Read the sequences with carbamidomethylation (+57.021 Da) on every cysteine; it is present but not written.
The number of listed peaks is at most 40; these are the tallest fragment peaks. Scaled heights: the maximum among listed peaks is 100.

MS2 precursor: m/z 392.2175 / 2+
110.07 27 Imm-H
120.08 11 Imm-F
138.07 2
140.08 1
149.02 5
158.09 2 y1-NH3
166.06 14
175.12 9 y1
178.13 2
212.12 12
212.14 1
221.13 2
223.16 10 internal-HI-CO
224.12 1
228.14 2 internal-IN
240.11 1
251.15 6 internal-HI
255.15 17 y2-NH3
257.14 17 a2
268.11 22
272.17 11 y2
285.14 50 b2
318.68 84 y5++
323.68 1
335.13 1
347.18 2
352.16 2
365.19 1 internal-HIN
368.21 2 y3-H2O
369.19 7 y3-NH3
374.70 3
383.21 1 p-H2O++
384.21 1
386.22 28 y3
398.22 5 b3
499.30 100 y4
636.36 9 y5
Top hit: FHINPR (0.80) / FHLNPR (0.20)
I/L variants: identical fragment masses.
Observed mass: 782.420 Da

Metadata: This one is from Homo sapiens. The spectra were recorded with HCD fragmentation.